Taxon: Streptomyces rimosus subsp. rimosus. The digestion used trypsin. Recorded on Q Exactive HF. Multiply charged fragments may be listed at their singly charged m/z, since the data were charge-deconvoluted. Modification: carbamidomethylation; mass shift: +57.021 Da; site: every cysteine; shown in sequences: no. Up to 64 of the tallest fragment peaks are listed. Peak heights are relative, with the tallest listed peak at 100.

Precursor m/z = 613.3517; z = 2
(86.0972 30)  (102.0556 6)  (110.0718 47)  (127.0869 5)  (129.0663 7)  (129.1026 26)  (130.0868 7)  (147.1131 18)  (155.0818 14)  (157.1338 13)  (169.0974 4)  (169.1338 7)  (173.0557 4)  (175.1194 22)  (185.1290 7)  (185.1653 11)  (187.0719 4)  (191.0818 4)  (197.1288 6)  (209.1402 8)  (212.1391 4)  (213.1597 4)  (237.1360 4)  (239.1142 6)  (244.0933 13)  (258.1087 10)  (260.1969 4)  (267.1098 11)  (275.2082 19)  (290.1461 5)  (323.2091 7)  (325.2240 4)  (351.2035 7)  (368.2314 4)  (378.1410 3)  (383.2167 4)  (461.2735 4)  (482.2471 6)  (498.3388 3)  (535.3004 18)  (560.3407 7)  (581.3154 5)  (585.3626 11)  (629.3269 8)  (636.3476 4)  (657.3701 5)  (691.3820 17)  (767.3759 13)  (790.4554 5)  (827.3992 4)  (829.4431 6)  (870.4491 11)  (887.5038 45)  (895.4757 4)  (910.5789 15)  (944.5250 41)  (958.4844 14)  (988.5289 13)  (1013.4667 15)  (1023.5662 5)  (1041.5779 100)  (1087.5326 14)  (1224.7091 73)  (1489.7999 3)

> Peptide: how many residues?
Length: 12 residues.

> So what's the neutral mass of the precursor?
It is 1224.689 Da, since (m/z − 1.00728) × 2 gives that value.

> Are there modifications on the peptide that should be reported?
None to report.

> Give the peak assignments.
y1 +K 147.1131, y2 +K 275.2082, y4 +AD 461.2735, y5 +V 560.3407, y6 +M 691.3820, y7 +V 790.4554, y8 +P 887.5038, y9 +G 944.5250, y10 +P 1041.5779, b2 +LA 185.1290, y1-H2O 129.1026, y1-NH3 130.0868, y10-H2O 1023.5662, a2 157.1338, int(PGPV) 351.2035, int(PGPVM) 482.2471, int(PGPVMV) 581.3154, imm(L/I) 86.0972

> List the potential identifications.
LAPGPVMVADKK [high, 99%]

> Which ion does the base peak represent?
That's y10 at m/z 1041.5779, in other words the last 10 residues (PGPVMVADKK), charge 1+.